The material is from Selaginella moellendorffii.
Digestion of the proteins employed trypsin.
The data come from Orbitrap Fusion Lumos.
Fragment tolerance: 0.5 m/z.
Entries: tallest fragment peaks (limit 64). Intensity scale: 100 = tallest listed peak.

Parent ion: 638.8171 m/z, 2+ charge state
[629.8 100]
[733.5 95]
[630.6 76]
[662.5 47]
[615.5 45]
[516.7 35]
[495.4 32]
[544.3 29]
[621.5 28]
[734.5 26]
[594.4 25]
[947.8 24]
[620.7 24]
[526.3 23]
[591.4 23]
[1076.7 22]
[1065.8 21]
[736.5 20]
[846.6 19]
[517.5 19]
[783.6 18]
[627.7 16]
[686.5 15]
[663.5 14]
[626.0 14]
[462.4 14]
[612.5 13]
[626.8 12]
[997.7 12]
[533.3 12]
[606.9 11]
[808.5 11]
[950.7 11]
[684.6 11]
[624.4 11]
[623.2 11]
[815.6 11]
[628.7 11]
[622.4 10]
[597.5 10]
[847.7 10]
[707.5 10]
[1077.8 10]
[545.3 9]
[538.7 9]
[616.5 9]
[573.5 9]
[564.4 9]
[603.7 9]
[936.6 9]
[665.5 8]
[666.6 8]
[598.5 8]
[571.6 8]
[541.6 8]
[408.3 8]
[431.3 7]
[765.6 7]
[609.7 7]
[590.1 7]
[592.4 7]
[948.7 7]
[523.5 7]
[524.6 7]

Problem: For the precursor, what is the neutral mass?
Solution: 1275.620 Da. Working: subtract the proton mass 1.00728 from the m/z, then multiply by 2.

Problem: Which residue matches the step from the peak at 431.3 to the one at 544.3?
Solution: The interval measures 113.0 and matches leucine or isoleucine (L/I), residue mass 113.1.

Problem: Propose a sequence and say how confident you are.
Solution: AEETLAAETVDK [firm]

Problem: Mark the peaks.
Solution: [(629.8, "precursor-H2O++"), (733.5, "y7"), (662.5, "y6"), (615.5, "b6"), (544.3, "b5"), (734.5, "y7 M+1"), (526.3, "b5-H2O"), (591.4, "y5"), (1076.7, "y10"), (846.6, "y8"), (686.5, "b7"), (663.5, "y6 M+1"), (462.4, "y4"), (997.7, "b10-H2O"), (597.5, "b6-H2O"), (847.7, "y8 M+1"), (1077.8, "y10 M+1"), (545.3, "b5 M+1"), (616.5, "b6 M+1"), (431.3, "b4"), (592.4, "y5 M+1")]

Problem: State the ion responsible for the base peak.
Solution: The peak at m/z 629.8 is the ion precursor-H2O++, which here means the whole peptide after loss of water.